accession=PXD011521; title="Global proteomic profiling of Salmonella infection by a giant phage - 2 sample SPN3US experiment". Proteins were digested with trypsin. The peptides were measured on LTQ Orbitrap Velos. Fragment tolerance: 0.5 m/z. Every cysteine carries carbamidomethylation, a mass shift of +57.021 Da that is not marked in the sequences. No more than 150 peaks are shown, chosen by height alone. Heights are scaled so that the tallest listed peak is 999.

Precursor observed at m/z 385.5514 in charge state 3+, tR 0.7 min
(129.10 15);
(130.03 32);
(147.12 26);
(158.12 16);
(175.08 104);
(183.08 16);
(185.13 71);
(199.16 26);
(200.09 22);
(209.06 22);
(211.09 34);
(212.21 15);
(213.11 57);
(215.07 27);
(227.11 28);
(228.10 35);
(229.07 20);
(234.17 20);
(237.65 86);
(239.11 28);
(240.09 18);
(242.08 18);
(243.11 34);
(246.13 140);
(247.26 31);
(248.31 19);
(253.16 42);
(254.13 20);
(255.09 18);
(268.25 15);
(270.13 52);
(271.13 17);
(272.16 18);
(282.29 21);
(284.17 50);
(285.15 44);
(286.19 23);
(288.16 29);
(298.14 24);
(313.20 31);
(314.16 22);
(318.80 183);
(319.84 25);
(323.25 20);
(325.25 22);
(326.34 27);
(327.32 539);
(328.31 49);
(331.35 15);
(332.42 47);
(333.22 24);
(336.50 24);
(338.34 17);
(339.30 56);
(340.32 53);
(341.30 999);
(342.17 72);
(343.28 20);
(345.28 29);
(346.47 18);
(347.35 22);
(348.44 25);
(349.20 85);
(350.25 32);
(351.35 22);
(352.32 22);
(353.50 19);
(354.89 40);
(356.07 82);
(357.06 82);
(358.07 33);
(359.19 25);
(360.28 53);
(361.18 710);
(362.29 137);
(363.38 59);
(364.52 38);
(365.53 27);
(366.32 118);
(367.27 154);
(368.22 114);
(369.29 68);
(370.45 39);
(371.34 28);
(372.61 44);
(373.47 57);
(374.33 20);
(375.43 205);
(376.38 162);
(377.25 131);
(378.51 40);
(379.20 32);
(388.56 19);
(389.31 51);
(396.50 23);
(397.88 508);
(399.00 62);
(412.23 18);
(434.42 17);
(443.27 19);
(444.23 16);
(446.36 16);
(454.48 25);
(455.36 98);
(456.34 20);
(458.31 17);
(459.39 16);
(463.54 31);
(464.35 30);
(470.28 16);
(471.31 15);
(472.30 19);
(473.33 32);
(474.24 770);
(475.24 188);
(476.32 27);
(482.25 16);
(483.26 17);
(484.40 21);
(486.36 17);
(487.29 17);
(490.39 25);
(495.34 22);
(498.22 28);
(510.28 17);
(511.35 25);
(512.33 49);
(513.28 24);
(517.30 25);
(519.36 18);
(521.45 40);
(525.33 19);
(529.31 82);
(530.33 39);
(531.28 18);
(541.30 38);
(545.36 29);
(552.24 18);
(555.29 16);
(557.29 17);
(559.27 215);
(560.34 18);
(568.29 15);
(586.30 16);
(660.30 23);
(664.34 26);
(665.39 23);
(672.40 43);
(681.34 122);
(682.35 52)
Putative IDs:
1. LRQPWIDAR (0.99)
PTMs: none; Elemental formula: C52H83N17O13; Monoisotopic mass: 1153.6356 Da; Intensity explained: 42%; Cleavages seen: 6 of 8; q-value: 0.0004; Observed mass: 1153.632 Da; Stretches of unproven order: L1-R2, Q3-P4
Annotated peaks:
y1 175.08
y4²⁺ 237.65
y2 246.13
b2 270.13
b5²⁺ 341.30
y3 361.18
y3 M+1 362.29
b6²⁺ 397.88
b7²⁺ 455.36
y4 474.24
y4 M+1 475.24
b4 495.34
y5 660.30
b5 681.34
b5 M+1 682.35